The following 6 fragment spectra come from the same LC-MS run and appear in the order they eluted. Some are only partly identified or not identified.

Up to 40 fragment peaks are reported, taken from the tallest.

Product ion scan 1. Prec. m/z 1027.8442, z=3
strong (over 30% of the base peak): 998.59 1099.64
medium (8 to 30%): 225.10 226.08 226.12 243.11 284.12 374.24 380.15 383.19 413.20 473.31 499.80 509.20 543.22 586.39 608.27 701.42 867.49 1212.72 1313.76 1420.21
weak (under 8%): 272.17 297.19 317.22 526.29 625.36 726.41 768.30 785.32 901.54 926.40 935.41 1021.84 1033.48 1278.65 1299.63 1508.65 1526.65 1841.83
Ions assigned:
225.10: b2-H2O
226.08: b2-NH3
243.11: b2
284.12: internal PGE
297.19: internal PAK
317.22: y2
374.24: y3
380.15: b4-NH3
383.19: internal PGEV
413.20: internal PSLD
473.31: y4
499.80: y9++
509.20: b5-NH3
526.29: internal PSLDL
543.22: internal PGEVC[+57.0215]
586.39: y5
608.27: b6-NH3
625.36: internal PSLDLV
701.42: y6
768.30: b7-NH3
785.32: b7
901.54: y8
926.40: b17-H2O++
935.41: b17++
998.59: y9
1021.84: parent-H2O+++
1099.64: y10
1212.72: y11
1278.65: y23++
1313.76: y12
1420.21: y26++
1508.65: b13-NH3
Ranked matches:
1) QNPGEVC[+57.0215]PAKWEEGGETLTPSLDLVGK[+57.0215]I, 40%

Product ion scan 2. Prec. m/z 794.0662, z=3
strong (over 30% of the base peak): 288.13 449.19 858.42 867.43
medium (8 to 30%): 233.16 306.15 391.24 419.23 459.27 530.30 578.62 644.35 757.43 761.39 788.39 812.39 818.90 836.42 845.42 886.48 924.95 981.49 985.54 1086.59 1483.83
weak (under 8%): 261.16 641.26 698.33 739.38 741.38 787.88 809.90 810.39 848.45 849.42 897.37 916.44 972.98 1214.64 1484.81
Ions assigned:
233.16: internal FI-CO
261.16: internal FI
288.13: b3-H2O
306.15: b3
391.24: a4
419.23: b4
459.27: y5
530.30: y6
644.35: y7
741.38: y21+++
757.43: y8
788.39: parent-NH3+++
809.90: y16-H2O++
810.39: y16-NH3++
818.90: y16++
858.42: y17-H2O++
867.43: y17++
886.48: y9
897.37: b8
916.44: y18-NH3++
924.95: y18++
972.98: y19-NH3++
981.49: y19++
985.54: y10
1086.59: y11
1214.64: y12
1483.83: y15
Ranked matches:
1) GTFIIDPDGVIQTVEINAGGIGR plus a calcium ion in place of two protons (+37.947 Da), site not determined, 90%

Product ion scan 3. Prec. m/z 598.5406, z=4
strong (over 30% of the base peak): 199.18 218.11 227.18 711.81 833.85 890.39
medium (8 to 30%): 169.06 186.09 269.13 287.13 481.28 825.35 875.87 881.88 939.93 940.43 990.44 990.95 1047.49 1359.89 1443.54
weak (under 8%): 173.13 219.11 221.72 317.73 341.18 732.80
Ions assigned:
186.09: internal AN
199.18: a2
218.11: y2
227.18: b2
269.13: internal ANT-H2O
287.13: internal ANT
711.81: y11++
825.35: y13-NH3++
833.85: y13++
881.88: y14-NH3++
890.39: y14++
939.93: y15++
940.43: y15++ M+1
990.44: y16++
990.95: y16++ M+1
1047.49: y17++
Ranked matches:
1) LLANTVIEDYRYEVEEVVAQ + a calcium ion in place of two protons (+37.947 Da) (site open), 40%

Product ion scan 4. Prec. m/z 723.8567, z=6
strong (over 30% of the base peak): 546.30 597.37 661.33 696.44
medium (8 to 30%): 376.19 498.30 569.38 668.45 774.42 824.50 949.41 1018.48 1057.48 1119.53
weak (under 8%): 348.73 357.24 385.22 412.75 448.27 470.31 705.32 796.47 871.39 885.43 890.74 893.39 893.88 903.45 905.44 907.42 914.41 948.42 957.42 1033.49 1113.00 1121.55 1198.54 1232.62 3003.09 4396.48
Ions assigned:
348.73: b6++
376.19: y3
385.22: b3
412.75: b7++
448.27: b8++
470.31: a4
498.30: b4
546.30: y5
569.38: a5
597.37: b5
661.33: y6
668.45: a6
696.44: b6
774.42: y7
824.50: b7
893.39: y16++
903.45: y8
948.42: y17-H2O++
957.42: y17++
1018.48: y9
1057.48: y19++
1113.00: y20-NH3++
1119.53: y10
1232.62: y11
Ranked matches:
1) VRELVVQAGNTGTQDKATDLQSIQDEISALTDEIDGISNR + a calcium ion in place of two protons (+37.947 Da) (site open), 40%

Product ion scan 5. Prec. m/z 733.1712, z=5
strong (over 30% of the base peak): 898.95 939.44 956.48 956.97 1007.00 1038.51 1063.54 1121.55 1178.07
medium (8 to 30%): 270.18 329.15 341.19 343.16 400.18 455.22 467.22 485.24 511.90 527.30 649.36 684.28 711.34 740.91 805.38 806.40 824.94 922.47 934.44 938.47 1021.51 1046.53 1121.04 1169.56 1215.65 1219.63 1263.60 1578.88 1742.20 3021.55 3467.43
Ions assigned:
270.18: internal VVA
329.15: internal VND
341.19: y3
343.16: internal LNN[+0.9840]
400.18: internal AVND
455.22: internal PEVE
467.22: y8++
485.24: b5
527.30: y5
711.34: b7
740.91: y13++
805.38: y7
898.95: y16++
939.44: b9
956.48: y17++
1007.00: y18++
1038.51: b10
1046.53: y9
1063.54: y19++
1121.04: y20++
1121.55: y20++ M+1
1169.56: y21-NH3++
1178.07: y21++
Ranked matches:
1) AALNN[+0.9840]PEVEVVAVNDLTDANMLAHLLQYDSVHGK, 45%
2) AALN[+0.9840]NPEVEVVAVNDLTDANMLAHLLQYDSVHGK, 40%
The site of the modification is ambiguous.

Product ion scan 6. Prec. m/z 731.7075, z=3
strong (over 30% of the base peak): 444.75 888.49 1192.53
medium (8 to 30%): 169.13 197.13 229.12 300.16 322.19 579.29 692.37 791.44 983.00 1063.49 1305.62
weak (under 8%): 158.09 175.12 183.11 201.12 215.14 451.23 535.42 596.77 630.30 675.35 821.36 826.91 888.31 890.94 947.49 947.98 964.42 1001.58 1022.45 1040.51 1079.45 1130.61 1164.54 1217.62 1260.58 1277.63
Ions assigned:
158.09: y1-NH3
169.13: internal PV-CO
175.12: y1
197.13: internal PV
201.12: a2
229.12: b2
300.16: b3
322.19: y2
444.75: y7++
451.23: y3
579.29: y4
675.35: y5-NH3
692.37: y5
791.44: y6
821.36: b7
826.91: y13++
888.49: y7
890.94: y14++
983.00: y16++
1001.58: y8
1040.51: y17++
1063.49: b9
1130.61: y9
1164.54: a10
1192.53: b10
1277.63: a11
1305.62: b11
Ranked matches:
1) IDALQEELEEIPVIQEFR with a sodium ion in place of a proton (+21.982 Da) (unlocalised), 90%

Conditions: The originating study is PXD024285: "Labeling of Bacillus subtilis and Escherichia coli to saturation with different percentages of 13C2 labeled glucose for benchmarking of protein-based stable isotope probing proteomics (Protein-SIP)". The study's record names Escherichia coli and Bacillus subtilis subsp. subtilis 6051-HGW. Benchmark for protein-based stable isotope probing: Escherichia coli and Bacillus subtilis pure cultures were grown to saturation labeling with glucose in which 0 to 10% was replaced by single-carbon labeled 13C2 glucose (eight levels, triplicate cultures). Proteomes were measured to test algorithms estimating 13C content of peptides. Sample details: strain: ATCC 6051; material: cells; medium: Bacillus minimal medium with glucose; treatment: glucose-2-13C labeling; dose: 0% 13C2 glucose (natural abundance). The protein sample was treated with trypsin for digestion. Spectra from Q Exactive Plus, fragmentation method HCD.